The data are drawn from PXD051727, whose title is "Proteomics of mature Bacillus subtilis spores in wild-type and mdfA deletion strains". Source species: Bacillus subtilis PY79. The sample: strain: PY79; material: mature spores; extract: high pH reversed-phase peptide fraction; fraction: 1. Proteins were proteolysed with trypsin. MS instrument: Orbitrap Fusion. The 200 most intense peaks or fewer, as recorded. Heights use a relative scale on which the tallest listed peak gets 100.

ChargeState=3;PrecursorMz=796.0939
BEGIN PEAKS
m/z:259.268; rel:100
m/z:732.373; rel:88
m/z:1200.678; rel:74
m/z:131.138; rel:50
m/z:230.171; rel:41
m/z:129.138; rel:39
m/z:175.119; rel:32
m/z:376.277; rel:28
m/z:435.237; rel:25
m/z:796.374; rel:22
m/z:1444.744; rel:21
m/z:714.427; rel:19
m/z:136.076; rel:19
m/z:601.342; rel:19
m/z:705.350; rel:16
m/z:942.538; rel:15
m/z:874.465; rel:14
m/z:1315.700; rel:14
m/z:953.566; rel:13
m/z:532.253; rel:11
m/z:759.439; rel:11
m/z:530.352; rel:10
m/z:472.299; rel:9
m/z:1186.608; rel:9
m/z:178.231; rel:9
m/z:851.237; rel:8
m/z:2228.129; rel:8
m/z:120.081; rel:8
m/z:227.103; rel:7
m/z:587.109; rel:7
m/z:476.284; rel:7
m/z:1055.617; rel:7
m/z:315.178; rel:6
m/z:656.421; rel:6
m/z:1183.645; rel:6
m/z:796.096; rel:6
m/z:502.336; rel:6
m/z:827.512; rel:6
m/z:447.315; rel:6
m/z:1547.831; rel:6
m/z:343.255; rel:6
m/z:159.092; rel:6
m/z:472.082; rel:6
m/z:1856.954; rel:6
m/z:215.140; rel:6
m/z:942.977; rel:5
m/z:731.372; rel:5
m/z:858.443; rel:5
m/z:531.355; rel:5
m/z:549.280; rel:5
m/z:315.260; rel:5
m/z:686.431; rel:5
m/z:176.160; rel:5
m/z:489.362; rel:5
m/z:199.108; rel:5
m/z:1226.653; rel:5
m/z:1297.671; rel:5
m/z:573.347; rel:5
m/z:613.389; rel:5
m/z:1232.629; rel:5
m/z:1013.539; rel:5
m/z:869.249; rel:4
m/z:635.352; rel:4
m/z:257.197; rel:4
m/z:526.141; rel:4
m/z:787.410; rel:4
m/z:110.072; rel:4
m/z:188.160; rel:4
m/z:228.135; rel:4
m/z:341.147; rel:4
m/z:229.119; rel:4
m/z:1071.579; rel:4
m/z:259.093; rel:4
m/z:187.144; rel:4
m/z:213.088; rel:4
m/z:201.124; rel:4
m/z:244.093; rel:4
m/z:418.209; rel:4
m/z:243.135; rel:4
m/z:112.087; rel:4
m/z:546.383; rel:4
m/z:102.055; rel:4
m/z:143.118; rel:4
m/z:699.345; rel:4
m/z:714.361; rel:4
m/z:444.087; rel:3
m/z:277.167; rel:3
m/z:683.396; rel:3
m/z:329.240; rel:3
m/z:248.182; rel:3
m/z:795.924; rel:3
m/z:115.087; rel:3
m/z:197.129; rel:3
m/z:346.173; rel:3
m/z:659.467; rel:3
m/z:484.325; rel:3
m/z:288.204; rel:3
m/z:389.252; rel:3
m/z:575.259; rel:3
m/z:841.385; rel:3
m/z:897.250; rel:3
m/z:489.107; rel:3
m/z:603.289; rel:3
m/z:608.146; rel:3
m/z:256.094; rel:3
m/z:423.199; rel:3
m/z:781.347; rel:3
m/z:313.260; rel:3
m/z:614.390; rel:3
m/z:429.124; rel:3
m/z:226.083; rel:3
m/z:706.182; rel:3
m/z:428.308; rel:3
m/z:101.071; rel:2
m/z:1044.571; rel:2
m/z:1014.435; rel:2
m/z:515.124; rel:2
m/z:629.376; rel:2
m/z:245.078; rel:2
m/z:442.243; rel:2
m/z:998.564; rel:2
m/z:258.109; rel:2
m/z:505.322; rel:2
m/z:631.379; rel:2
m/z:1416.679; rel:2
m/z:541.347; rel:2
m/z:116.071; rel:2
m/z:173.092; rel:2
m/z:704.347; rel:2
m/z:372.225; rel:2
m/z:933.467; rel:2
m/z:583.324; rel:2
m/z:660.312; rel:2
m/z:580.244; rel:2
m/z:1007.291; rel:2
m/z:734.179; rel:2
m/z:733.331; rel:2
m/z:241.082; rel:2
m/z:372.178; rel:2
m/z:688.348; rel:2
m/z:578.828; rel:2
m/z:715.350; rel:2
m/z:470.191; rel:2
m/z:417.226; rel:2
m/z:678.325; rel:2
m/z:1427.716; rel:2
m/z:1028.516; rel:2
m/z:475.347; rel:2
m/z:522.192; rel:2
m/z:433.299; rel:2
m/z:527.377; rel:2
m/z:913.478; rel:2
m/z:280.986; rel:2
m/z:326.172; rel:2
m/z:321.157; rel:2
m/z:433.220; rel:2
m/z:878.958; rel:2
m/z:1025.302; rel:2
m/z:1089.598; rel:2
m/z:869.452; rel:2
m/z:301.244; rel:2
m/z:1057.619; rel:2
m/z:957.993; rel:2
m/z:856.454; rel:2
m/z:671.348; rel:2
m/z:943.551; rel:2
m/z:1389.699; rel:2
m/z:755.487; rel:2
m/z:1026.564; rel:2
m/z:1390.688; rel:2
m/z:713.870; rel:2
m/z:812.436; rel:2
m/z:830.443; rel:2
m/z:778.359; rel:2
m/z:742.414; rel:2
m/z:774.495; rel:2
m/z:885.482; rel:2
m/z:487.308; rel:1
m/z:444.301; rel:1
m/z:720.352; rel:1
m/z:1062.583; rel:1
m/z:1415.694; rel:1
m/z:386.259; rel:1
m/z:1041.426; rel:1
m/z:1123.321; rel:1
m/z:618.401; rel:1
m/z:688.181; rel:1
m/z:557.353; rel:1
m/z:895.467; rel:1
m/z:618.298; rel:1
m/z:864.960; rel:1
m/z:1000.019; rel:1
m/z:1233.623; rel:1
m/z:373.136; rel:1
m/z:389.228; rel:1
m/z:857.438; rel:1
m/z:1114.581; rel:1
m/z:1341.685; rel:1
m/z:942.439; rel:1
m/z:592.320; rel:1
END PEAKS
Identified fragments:
  101.071 Q immonium
  102.055 E immonium
  112.087 R-NH3 immonium
  129.138 reporter ion
  131.138 reporter ion
  175.119 y(1)
  230.171 intact tag
  288.204 y(2)
  315.260 a(1)
  343.255 b(1)
  372.178 int. EEI
  372.225 y(3)-NH3
  373.136 int. DQE
  389.252 y(3)
  442.243 int. N[Deamidated]GLR
  444.301 a(2)
  472.299 b(2)
  484.325 y(4)-H2O
  502.336 y(4)
  573.347 a(3)
  601.342 b(3)
  631.379 y(5)
  686.431 a(4)
  713.870 y(12)-H2O 2+
  714.361 y(12)-NH3 2+
  714.427 b(4)
  742.414 y(6)-NH3
  759.439 y(6)
  796.096 precursor 3+
  827.512 b(5)
  856.454 y(7)-H2O
  857.438 y(7)-NH3
  869.452 b(13)-H2O 2+
  874.465 y(7)
  942.538 b(6)
  942.977 b(14) 2+
  957.993 y(16) 2+
  1013.539 y(8)-NH3
  1071.579 b(7)
  1183.645 y(10)-NH3
  1186.608 b(8)
  1200.678 y(10)
  1315.700 y(11)
  1427.716 y(12)-NH3
  1444.744 y(12)
ID: [TMT6plex]-IEEIIDEN[Deamidated]GLRDQEITIR (almost certain, 99%)
Modifications: a TMT 6/10/11-plex tag on the N-terminus and deamidation on N8
Calculated monoisotopic mass: 2385.2590 Da
Backbone bonds with an ion: 15 of 17
Source protein: Sulfite reductase [NADPH] hemoprotein beta-component (cysI, O32213)
Location: 460-477
Protein's organism: Bacillus subtilis
Order not shown by the fragments: G9-R11